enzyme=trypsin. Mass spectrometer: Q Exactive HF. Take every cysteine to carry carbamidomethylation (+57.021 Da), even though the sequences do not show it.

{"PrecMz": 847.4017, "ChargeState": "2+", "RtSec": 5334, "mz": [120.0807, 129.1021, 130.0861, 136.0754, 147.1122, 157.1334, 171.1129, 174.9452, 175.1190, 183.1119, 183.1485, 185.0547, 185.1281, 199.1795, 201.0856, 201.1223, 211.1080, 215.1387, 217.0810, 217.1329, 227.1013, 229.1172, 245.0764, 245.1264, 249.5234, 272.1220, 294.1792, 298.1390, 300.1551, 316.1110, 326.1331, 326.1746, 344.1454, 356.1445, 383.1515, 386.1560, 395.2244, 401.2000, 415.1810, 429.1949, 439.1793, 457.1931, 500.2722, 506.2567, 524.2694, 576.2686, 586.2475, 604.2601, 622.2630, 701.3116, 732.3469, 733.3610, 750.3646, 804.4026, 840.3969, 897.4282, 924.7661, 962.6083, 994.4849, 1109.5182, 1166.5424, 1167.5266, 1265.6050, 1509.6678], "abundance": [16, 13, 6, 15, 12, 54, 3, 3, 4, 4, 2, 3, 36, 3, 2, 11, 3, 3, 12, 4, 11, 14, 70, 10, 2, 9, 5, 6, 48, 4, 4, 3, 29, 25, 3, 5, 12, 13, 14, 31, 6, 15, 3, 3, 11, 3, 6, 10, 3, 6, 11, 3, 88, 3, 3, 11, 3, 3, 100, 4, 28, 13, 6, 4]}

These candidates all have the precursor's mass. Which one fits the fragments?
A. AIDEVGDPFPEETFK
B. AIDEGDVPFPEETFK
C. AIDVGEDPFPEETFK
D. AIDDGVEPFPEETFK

Answer: A
Matched fragment ions of the b and y series: 14 for A, 12 for B, 11 for C and 11 for D.

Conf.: 99%
What each peak is:
  994.4849 y8
  750.3646 y6
  245.0764 internal DE
  157.1334 a2
  300.1551 b3
  185.1281 b2
  429.1949 b4
  344.1454 internal DEV
  1166.5424 y10
  356.1445 internal PEE
  120.0807 imm(F)
  457.1931 internal PEET
  229.1172 internal ID
  401.2000 a4
  129.1021 y1-H2O
  1167.5266 y10 M+1
  395.2244 y3
  217.0810 internal DE-CO
  147.1122 y1
  524.2694 y4
  227.1013 internal PE
  732.3469 y6-H2O
  897.4282 y7
  201.1223 internal ID-CO
  604.2601 internal PEETF
  245.1264 internal PF
  272.1220 internal VGD
  130.0861 y1-NH3
  701.3116 internal PFPEET
  1265.6050 y11
  294.1792 y2
  217.1329 internal PF-CO
  1509.6678 y13
  326.1331 internal DEV-H2O
  1109.5182 y9
  506.2567 y4-H2O
  733.3610 y6-H2O M+1